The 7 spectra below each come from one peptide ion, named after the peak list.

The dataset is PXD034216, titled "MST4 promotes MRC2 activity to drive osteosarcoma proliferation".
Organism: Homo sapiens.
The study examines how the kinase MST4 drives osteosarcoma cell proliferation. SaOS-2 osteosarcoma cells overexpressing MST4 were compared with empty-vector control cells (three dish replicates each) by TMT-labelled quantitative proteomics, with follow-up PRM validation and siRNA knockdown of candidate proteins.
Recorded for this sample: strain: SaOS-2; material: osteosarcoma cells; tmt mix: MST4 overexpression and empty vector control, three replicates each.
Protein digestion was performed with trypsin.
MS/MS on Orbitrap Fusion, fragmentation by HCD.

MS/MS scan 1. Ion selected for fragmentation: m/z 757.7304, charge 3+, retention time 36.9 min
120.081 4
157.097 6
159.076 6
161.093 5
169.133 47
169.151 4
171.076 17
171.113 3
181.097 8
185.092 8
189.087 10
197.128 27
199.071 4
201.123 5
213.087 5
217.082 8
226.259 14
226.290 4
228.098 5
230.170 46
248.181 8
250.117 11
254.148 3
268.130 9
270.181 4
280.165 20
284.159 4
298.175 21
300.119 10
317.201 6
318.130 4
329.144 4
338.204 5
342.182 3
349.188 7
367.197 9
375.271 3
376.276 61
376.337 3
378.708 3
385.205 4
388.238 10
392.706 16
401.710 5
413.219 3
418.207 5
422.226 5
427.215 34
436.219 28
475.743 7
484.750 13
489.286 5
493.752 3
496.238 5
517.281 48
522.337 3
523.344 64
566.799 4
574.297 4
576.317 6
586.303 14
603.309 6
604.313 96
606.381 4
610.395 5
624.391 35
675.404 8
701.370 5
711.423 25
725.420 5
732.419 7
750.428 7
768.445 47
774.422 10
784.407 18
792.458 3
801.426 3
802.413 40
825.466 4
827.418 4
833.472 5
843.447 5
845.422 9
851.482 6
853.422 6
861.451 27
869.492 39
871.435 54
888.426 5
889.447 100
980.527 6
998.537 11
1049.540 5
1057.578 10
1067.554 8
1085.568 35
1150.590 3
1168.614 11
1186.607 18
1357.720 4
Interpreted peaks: 376.28 y1 +K[TMT6plex], 523.34 y2 +F, 624.39 y3 +T, 711.42 y4 +S, 768.45 y5 +G, 869.49 y6 +T, 998.54 y7 +E, 317.20 b1 +[TMT6plex]-S, 388.24 b2 +A, 517.28 b3 +E, 604.31 b4 +S, 701.37 b5 +P, 802.41 b6 +T, 889.45 b7 +S, 1085.57 b9 +PV, 1186.61 b10 +T, 606.38 y3-H2O, 750.43 y5-H2O, 851.48 y6-H2O, 980.53 y7-H2O, 586.30 b4-H2O, 784.41 b6-H2O, 871.44 b7-H2O, 1067.55 b9-H2O, 1168.61 b10-H2O, 489.29 a3, 576.32 a4, 774.42 a6, 861.45 a7, 1057.58 a9, 157.10 internal SP-CO, 159.08 internal TG, 161.09 internal TS-CO, 169.13 internal PV-CO, 171.08 internal TS-H2O, 185.09 internal SP, 189.09 internal TS, 197.13 internal PV, 199.07 internal ES-H2O, 201.12 internal VT, 217.08 internal ES, 280.17 internal PVT-H2O, 284.16 internal SPV, 298.18 internal PVT, 300.12 internal TSE-H2O, 318.13 internal TSE, 385.21 internal TSPV, 120.08 imm F, 230.17 tag ion
First choice: [TMT6plex]-SAESPTSPVTSETGSTFK[TMT6plex]
Certainty: firm, 99%
Calculated mass: 2270.1684 Da
Protein match: A-kinase anchor protein 12 (AKAP12, Q02952)
Protein positions: 280-297
Residues the ladder does not order: P8-V9

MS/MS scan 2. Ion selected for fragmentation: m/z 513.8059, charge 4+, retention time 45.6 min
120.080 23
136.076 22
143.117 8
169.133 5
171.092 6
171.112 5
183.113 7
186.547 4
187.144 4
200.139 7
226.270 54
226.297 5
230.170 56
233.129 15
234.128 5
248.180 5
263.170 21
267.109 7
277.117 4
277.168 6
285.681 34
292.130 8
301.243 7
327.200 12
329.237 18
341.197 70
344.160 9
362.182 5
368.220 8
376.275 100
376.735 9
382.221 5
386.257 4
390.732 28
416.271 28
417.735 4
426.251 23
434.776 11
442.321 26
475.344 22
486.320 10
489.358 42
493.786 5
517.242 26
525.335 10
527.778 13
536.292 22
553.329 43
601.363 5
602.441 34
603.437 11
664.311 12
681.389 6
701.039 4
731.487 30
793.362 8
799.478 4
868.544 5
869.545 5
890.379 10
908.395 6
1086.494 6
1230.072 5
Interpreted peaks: 376.28 y1 +K[TMT6plex], 489.36 y2 +L, 602.44 y3 +L, 731.49 y4 +E, 868.54 y5 +H, 434.78 y5++, 601.36 y8++ +YGL, 329.24 b1 +[TMT6plex]-V, 416.27 b2 +S, 553.33 b3 +H, 277.17 b3++, 681.39 b4 +Q, 341.20 b4++, 390.73 b5++ +V, 426.25 b6++ +A, 536.29 b8++ +YG, 382.22 b5-NH3++, 417.74 b6-NH3++, 527.78 b8-NH3++, 301.24 a1, 525.34 a3, 143.12 internal VA-CO, 171.11 internal VA, 267.11 internal HE, 292.13 internal AYG, 136.08 imm Y, 230.17 tag ion
First choice: [TMT6plex]-VSHQVAYGLHELLK[TMT6plex]
Certainty: firm, 99%
Calculated mass: 2051.1933 Da
Protein match: Golgi-specific brefeldin A-resistance guanine nucleotide exchange factor 1 (GBF1, Q92538)
Protein positions: 1239-1252
Residues the ladder does not order: Y7-G8

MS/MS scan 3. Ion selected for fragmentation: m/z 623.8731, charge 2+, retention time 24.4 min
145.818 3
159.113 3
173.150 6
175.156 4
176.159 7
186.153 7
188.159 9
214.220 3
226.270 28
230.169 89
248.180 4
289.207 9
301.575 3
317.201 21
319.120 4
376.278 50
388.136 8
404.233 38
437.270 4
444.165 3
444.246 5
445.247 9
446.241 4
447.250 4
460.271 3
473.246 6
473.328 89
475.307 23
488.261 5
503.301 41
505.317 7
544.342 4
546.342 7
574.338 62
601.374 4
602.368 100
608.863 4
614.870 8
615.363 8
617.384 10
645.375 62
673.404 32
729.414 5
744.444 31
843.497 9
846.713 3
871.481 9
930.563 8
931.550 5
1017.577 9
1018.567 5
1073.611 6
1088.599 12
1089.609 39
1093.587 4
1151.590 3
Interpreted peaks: 376.28 y1 +K[TMT6plex], 505.32 y2 +E, 602.37 y3 +P, 673.40 y4 +A, 744.44 y5 +A, 317.20 b1 +[TMT6plex]-S, 404.23 b2 +S, 503.30 b3 +V, 574.34 b4 +A, 645.38 b5 +A, 289.21 a1, 475.31 a3, 546.34 a4, 617.38 a5, 614.87 precursor-H2O++, 615.36 precursor-NH3++, 230.17 tag ion
First choice: [TMT6plex]-SSVAAPEK[TMT6plex]
Certainty: firm, 99%
Calculated mass: 1245.7334 Da
Protein match: Protein SCAF11 (SCAF11, Q99590)
Protein positions: 392-399
Residues the ladder does not order: none

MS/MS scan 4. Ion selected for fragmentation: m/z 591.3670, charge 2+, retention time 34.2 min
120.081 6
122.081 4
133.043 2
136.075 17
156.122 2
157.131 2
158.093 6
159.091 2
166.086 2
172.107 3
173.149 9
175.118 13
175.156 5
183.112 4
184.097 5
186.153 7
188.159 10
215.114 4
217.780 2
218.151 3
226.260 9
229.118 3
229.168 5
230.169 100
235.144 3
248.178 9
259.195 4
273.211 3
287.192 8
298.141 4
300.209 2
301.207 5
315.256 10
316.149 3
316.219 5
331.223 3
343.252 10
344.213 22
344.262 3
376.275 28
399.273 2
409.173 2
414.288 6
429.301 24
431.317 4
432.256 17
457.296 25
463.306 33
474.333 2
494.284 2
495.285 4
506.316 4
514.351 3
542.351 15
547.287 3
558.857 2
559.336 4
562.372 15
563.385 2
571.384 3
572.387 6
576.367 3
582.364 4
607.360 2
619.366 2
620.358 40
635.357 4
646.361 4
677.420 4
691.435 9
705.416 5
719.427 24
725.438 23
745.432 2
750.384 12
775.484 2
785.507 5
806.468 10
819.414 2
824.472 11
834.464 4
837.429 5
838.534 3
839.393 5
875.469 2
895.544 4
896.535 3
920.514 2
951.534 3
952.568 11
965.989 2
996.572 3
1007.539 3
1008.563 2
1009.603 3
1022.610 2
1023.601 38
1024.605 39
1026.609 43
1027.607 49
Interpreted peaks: 376.28 y1 +K[TMT6plex], 463.31 y2 +S, 562.37 y3 +V, 725.44 y4 +Y, 895.54 y6 +GI, 287.19 b1 +[TMT6plex]-G, 344.21 b2 +G, 457.30 b3 +I, 620.36 b4 +Y, 719.43 b5 +V, 259.20 a1, 316.22 a2, 429.30 a3, 691.44 a5, 582.36 precursor-H2O++, 136.08 imm Y, 230.17 tag ion
First choice: [TMT6plex]-GGIYVSK[TMT6plex]
Certainty: firm, 99%
Calculated mass: 1180.7222 Da
Protein match: Disks large homolog 5 (DLG5, Q8TDM6)
Protein positions: 1370-1376
Residues the ladder does not order: none

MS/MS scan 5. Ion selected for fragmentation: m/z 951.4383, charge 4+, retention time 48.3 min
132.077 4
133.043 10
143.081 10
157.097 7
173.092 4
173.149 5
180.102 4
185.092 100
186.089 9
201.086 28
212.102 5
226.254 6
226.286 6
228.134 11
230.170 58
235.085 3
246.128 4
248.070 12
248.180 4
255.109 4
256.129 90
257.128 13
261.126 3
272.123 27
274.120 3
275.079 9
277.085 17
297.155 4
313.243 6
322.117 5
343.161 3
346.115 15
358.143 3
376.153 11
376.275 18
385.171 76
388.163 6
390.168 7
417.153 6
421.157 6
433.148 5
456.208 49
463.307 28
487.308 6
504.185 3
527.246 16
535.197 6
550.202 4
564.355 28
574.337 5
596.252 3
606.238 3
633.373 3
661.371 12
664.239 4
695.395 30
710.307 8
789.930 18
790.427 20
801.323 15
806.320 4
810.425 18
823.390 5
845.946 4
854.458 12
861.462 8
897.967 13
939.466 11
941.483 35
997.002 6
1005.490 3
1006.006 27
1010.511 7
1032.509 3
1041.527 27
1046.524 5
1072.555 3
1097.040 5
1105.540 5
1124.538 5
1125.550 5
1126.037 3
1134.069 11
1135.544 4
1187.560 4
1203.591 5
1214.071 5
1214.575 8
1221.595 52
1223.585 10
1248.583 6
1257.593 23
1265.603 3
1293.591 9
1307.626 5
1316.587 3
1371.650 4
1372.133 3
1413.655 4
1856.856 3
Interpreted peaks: 376.28 y1 +K[TMT6plex], 463.31 y2 +S, 564.36 y3 +T, 695.40 y4 +M, 810.43 y5 +D, 939.47 y6 +E, 1124.54 y8 +NA, 1221.60 y9 +P, 789.93 y10++ +K[TMT6plex], 854.46 y11++ +E, 897.97 y12++ +S, 941.48 y13++ +S, 1006.01 y14++ +E, 1041.53 y15++ +A, 1134.07 y17++ +GQ, 1214.07 y18++ +C[Carbamidomethyl], 1257.59 y19++ +S, 1371.65 y21++ +EV, 185.09 b2 +[Acetyl]-AA, 256.13 b3 +A, 385.17 b4 +E, 456.21 b5 +A, 527.25 b6 +A, 801.32 b8 +NC[Carbamidomethyl], 1203.59 y9-H2O, 845.95 y11-NH3++, 997.00 y14-H2O++, 1032.51 y15-H2O++, 1097.04 y16-NH3++, 1125.55 y17-NH3++, 1248.58 y19-H2O++, 157.10 a2, 228.13 a3, 143.08 internal AA, 173.09 internal AE-CO, 186.09 internal AN, 201.09 internal AE, 212.10 internal PN, 246.13 internal C[Carbamidomethyl]I-CO, 248.07 internal SC[Carbamidomethyl], 261.13 internal IM[Oxidation], 272.12 internal AAE, 274.12 internal C[Carbamidomethyl]I, 275.08 internal NC[Carbamidomethyl], 277.09 internal M[Oxidation]E, 343.16 internal AAEA, 346.12 internal ANC[Carbamidomethyl], 358.14 internal M[Oxidation]EV-H2O, 376.15 internal M[Oxidation]EV, 388.16 internal NC[Carbamidomethyl]I, 390.17 internal IM[Oxidation]E, 417.15 internal AANC[Carbamidomethyl], 421.16 internal C[Carbamidomethyl]IM[Oxidation], 433.15 internal SC[Carbamidomethyl]GQ, 487.31 internal EK[TMT6plex], 535.20 internal NC[Carbamidomethyl]IM[Oxidation], 550.20 internal C[Carbamidomethyl]IM[Oxidation]E, 574.34 internal SEK[TMT6plex], 661.37 internal SSEK[TMT6plex], 133.04 imm C(cam), 230.17 tag ion, 790.43 y10++ isotope, 1214.58 y18++ isotope
First choice: [Acetyl]-AAAEAANC[Carbamidomethyl]IM[Oxidation]EVSC[Carbamidomethyl]GQAESSEK[TMT6plex]PNAEDMTSK[TMT6plex]
Certainty: firm, 99%
Calculated mass: 3801.7207 Da
Residues the ladder does not order: A1-A2, N7-C8, I9-M10, E11-V12, G15-Q16, N24-A25

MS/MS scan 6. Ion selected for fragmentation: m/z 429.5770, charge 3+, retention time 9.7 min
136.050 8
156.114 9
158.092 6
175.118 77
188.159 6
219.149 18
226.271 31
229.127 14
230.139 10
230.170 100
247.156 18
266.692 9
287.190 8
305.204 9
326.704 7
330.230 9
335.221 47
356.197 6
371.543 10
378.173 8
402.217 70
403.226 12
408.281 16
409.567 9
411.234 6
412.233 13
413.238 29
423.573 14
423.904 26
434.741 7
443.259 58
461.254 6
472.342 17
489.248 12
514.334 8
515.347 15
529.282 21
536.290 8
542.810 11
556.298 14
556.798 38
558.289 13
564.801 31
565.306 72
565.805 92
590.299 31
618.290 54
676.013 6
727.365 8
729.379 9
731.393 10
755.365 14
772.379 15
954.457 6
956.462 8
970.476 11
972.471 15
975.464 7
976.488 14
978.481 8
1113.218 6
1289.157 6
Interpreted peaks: 175.12 y1 +R, 266.69 y2++ +K[TMT6plex], 335.22 y3++ +H, 443.26 y5++ +SE, 287.19 b1 +[TMT6plex]-G, 402.22 b2 +D, 489.25 b3 +S, 618.29 b4 +E, 378.17 b5++ +H, 556.80 b6++ +K[TMT6plex], 158.09 y1-NH3, 515.35 y2-NH3, 326.70 y3-NH3++, 434.74 y5-NH3++, 461.25 a3, 590.30 a4, 423.57 precursor-H2O+++, 423.90 precursor-NH3+++, 230.17 tag ion
First choice: [TMT6plex]-GDSEHK[TMT6plex]R
Certainty: firm, 99%
Calculated mass: 1285.7144 Da
Protein match: Myosin-9 (MYH9, P35579)
Protein positions: 1241-1247
Residues the ladder does not order: none

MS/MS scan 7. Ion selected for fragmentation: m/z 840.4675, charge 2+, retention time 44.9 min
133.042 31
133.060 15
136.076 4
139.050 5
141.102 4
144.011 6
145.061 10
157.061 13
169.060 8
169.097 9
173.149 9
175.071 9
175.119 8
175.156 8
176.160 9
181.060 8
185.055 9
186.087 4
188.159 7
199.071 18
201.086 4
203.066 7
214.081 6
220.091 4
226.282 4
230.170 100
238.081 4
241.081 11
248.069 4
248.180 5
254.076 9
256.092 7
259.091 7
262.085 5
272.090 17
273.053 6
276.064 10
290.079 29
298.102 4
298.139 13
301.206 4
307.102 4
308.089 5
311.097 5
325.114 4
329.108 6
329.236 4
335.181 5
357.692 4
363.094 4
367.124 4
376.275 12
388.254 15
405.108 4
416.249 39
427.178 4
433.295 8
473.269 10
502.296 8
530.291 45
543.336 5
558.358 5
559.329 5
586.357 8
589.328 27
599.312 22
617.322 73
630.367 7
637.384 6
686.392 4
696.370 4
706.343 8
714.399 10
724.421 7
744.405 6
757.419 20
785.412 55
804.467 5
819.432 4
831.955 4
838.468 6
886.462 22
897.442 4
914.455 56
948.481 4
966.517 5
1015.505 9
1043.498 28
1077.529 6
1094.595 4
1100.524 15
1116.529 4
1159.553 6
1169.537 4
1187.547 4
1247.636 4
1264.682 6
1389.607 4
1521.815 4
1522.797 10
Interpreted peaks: 376.28 y1 +K[TMT6plex], 433.30 y2 +G, 637.38 y4 +GF, 724.42 y5 +S, 838.47 y6 +N, 966.52 y7 +Q, 1094.60 y8 +Q, 1264.68 y10 +GI, 416.25 b1 +[TMT6plex]-W, 473.27 b2 +G, 586.36 b3 +I, 1247.64 b9, 388.25 a1, 558.36 a3, 831.96 precursor-NH3++, 230.17 tag ion
First choice: [TMT6plex]-WGIQQNSGFGK[TMT6plex]
Certainty: good, 90%
Calculated mass: 1678.9197 Da
Protein match: UAP56-interacting factor (FYTTD1, Q96QD9)
Protein positions: 72-82
Residues the ladder does not order: G8-F9